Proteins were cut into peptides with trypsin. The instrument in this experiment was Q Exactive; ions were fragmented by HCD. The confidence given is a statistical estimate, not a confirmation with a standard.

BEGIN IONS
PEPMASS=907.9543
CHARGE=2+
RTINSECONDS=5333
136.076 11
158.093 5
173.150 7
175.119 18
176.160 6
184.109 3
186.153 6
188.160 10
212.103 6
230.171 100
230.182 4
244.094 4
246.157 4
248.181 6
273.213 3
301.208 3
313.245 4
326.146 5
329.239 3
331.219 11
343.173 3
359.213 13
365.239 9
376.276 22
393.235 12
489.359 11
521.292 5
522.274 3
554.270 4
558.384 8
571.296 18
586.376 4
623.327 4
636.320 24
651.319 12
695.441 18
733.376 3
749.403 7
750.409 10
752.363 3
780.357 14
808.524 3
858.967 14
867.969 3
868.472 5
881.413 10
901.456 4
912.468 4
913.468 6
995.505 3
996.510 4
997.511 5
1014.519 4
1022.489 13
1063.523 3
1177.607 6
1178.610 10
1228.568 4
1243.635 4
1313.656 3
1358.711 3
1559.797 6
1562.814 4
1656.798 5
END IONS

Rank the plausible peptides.
#1 [TMT6plex]-EYEEEIHS[Phospho]LK[TMT6plex] | firm, 99%

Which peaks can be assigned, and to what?
y1 = 376.276; y2 = 489.359; b1 = 359.213; b2 = 522.274; b3 = 651.319; b4 = 780.357; b6 = 1022.489; y3-H3PO4 = 558.384; y4-H3PO4 = 695.441; y5-H3PO4 = 808.524; y9-H3PO4 = 1358.711; b8-H3PO4 = 1228.568; a1 = 331.219; a3 = 623.327; a4 = 752.363; precursor-H3PO4²⁺ = 858.967; imm Y = 136.076; tag ion = 230.171

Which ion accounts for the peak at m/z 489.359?
The peak at m/z 489.359 is y2: the last 2 residues (LK), charge 1+.